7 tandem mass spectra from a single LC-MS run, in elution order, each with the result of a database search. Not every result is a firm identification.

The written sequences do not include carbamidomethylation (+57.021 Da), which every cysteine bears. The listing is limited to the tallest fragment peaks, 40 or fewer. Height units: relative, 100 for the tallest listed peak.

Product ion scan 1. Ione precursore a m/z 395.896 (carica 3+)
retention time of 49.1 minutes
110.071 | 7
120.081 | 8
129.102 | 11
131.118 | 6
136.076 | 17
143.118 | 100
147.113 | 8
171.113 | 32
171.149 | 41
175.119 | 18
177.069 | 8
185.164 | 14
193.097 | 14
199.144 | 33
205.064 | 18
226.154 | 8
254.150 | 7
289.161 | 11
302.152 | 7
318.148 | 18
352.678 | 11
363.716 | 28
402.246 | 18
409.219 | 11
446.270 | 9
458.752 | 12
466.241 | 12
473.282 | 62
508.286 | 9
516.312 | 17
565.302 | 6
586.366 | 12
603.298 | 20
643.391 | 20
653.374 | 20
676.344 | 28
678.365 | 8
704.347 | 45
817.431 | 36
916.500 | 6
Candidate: AVVVITHYQR - 0.99
Molecular formula: C54H88N16O14
What each peak is: imm. H 110.071; imm. Y 136.076; a_2+ 143.118; b_2+ 171.113; int. VV-CO 171.149; y_1+ 175.119; int. VV 199.144; y_4++ 302.152; y_5++ 352.678; y_6++ 409.219; y_7++ 458.752; y_3+ 466.241; y_8++ 508.286; y_4+ 603.298; y_5+ 704.347; y_6+ 817.431; y_7+ 916.500
Likely co-fragmented peptide: M[+15.9949]GLALNR/2 at m/z 395.72, with b_2+ 205.064; y_2+ 289.161; b_3+ 318.148; y_3+ 402.246; y_4+ 473.282; y_5+ 586.366; y_6+ 643.391

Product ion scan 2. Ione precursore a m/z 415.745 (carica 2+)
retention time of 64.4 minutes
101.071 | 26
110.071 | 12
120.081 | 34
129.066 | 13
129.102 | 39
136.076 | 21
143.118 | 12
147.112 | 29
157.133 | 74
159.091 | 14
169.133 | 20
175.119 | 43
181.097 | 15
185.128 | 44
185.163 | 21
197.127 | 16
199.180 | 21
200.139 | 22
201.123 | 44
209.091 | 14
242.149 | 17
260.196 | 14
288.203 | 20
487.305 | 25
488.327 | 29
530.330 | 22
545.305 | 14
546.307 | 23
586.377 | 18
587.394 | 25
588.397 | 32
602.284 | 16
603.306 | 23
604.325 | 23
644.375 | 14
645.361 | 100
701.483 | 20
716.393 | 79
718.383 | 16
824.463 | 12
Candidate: IADLEIR picked at isotope +1 - 0.85
Molecular formula: C36H64N10O12
What each peak is: a_2+ 157.133; y_1+ 175.119; b_2+ 185.128; y_2+ 288.203; y_4+ 530.330; y_5+ 645.361; y_6+ 716.393

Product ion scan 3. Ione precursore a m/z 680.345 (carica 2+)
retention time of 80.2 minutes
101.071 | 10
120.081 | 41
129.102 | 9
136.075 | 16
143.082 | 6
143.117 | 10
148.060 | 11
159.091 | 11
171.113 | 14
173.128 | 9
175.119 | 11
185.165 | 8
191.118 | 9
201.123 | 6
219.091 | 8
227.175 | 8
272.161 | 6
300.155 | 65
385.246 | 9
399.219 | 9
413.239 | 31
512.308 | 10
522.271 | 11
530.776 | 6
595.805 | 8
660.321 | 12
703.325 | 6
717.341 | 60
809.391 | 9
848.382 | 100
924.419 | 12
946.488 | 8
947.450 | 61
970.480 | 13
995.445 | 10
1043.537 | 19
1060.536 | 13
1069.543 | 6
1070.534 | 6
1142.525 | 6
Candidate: ADLLVMGGFGHSR - 0.98
Molecular formula: C59H94N18O17S
What each peak is: imm. F 120.081; y_1+ 175.119; int. LL 227.175; a_3+ 272.161; b_3+ 300.155; a_4+ 385.246; b_4+ 413.239; b_5+ 512.308; y_10++ 530.776; y_6+ 660.321; y_7+ 717.341; y_8+ 848.382; y_9+ 947.450; y_10+ 1060.536

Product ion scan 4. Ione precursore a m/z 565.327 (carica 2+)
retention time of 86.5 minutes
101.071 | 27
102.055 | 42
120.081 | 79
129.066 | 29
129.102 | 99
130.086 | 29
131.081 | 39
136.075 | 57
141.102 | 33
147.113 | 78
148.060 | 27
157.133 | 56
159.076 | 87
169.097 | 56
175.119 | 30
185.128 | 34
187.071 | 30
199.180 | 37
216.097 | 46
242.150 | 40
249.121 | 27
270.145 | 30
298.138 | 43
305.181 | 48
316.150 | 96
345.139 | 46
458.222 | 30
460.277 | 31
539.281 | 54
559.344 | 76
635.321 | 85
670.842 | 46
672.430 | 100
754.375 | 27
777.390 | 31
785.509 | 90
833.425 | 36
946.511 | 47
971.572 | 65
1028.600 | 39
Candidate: TGGELIVEALK - 0.99
Molecular formula: C50H88N12O17
What each peak is: imm. E 102.055; y_1-H2O+ 129.102; y_1-NH3+ 130.086; a_2+ 131.081; y_1+ 147.113; b_2+ 159.076; b_3+ 216.097; b_4+ 345.139; b_5+ 458.222; y_4+ 460.277; y_5+ 559.344; y_6+ 672.430; y_7+ 785.509; y_9+ 971.572; y_10+ 1028.600

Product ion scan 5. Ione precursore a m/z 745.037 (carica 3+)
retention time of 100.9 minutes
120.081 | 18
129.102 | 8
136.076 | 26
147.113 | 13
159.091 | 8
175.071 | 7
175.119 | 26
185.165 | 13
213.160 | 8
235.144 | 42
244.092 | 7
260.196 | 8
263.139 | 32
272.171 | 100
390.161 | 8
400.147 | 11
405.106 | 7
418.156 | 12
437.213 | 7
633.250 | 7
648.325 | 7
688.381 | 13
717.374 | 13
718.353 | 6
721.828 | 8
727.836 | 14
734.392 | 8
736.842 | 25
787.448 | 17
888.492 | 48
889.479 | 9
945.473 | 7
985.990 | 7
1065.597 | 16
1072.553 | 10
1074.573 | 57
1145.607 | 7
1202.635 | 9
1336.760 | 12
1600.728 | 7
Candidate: YVVDCEMPVVVQDAIKDPR - 0.90
Molecular formula: C97H157N25O31S2
What each peak is: imm. Y 136.076; y_1+ 175.119; a_2+ 235.144; b_2+ 263.139; y_2+ 272.171; int. DCE 405.106; y_17++ 985.990; y_12+ 1336.760

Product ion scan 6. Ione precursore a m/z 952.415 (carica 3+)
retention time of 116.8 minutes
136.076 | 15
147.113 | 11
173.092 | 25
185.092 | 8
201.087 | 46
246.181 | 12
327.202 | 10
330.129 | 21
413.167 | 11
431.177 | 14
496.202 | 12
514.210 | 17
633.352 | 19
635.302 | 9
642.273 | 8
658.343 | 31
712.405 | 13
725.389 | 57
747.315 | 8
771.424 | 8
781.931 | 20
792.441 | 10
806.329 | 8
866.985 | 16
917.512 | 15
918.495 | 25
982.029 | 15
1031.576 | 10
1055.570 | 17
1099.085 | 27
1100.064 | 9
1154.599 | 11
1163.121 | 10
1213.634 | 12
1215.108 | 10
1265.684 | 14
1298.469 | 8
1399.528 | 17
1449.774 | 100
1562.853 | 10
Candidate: ITPGVQYYSNYGITDDDFDDGDAWK - 0.60
What each peak is: imm. Y 136.076; y_1+ 147.113; y_7+ 806.329; y_11+ 1298.469; y_12+ 1399.528

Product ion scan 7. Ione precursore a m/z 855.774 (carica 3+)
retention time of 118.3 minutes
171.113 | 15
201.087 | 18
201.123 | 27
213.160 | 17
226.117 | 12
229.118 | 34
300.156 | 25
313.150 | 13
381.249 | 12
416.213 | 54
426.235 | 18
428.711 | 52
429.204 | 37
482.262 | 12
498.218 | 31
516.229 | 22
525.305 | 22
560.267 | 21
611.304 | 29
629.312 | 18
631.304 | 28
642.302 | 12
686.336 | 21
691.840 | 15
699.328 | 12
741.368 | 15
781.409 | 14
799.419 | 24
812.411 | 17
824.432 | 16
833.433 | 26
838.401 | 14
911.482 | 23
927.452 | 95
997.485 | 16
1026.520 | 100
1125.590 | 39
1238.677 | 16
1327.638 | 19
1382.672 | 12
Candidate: DIAESIGLSEPSGALVVAPQAGSPGDK - 0.99
Molecular formula: C110H181N29O41
What each peak is: int. IG 171.113; int. AE 201.087; a_2+ 201.123; int. LV 213.160; int. PQ 226.117; b_2+ 229.118; b_3+ 300.156; int. PSGA 313.150; y_4+ 416.213; int. PSGAL 426.235; y_9++ 428.711; b_5-H2O+ 498.218; b_5+ 516.229; int. PSGALV 525.305; y_6+ 560.267; b_6-H2O+ 611.304; b_6+ 629.312; y_7+ 631.304; b_7+ 686.336; b_8-H2O+ 781.409; b_8+ 799.419; y_9-H2O+ 838.401; y_10+ 927.452; b_10-H2O+ 997.485; y_11+ 1026.520; y_12+ 1125.590; y_13+ 1238.677; b_14+ 1327.638

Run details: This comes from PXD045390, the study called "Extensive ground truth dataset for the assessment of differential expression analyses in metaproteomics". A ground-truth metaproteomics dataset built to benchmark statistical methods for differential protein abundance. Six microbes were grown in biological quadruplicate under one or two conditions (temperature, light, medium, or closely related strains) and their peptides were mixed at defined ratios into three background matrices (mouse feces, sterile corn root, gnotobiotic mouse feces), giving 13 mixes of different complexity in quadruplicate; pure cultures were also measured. Cleaved with trypsin. Setup: Orbitrap Exploris 480, HCD.